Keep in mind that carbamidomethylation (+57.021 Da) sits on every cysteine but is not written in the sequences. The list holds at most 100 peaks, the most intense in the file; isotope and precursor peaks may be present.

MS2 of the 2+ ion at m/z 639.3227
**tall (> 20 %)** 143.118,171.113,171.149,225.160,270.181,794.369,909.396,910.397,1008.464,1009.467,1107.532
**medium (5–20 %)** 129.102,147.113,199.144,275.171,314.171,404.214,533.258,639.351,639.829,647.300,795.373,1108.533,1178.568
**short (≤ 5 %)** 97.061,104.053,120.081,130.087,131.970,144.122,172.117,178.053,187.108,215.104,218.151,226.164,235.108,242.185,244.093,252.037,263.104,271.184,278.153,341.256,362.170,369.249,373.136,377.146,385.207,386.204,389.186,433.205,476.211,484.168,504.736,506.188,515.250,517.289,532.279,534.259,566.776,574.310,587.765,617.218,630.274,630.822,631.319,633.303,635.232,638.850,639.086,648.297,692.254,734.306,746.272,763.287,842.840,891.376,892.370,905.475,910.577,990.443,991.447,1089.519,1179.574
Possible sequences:
1. VAVVDFNEEGAK | confident
Modifications: none
Chemical formula: C56H88N14O20
Theoretical neutral mass: 1276.6299 Da
Precursor mass error: +0.7 ppm
Matched intensity: 87%
Bond coverage: 11 of 11
Peak identities:
- 147.113: y1
- 218.151: y2
- 275.171: y3
- 404.214: y4
- 533.258: y5
- 647.300: y6
- 794.369: y7
- 909.396: y8
- 1008.464: y9
- 504.736: y9^2
- 1107.532: y10
- 1178.568: y11
- 171.113: b2
- 270.181: b3
- 369.249: b4
- 129.102: y1-H2O
- 130.087: y1-NH3
- 386.204: y4-H2O
- 515.250: y5-H2O
- 630.274: y6-NH3
- 892.370: y8-NH3
- 1089.519: y10-H2O
- 143.118: a2
- 242.185: a3
- 341.256: a4
- 171.149: int(VV-CO)
- 187.108: int(VD-CO)
- 199.144: int(VV)
- 215.104: int(VD)
- 235.108: int(DF-CO)
- 244.093: int(NE)
- 263.104: int(DF)
- 314.171: int(VVD)
- 362.170: int(VDF)
- 373.136: int(NEE)
- 377.146: int(DFN)
- 385.207: int(AVVD)
- 476.211: int(VDFN)
- 506.188: int(DFNE)
- 120.081: imm(F)
- 144.122: a2+i
- 172.117: b2+i
- 271.184: b3+i
- 534.259: y5+i
- 795.373: y7+i
- 910.397: y8+i
- 1009.467: y9+i
- 1108.533: y10+i
- 1179.574: y11+i

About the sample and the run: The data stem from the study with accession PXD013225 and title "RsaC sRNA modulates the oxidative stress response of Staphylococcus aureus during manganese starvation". Sample origin: Staphylococcus aureus. Cytoplasmic protein extracts from cells grown 6 h, trypsin digestion, label-free spectral count nanoLC-MS/MS (TripleTOF 5600 or Q Exactive), in triplicate. Conditions of this sample: material: cytoplasmic proteins; method: label-free nanoLC-MS/MS. The peptides come from proteins digested with trypsin.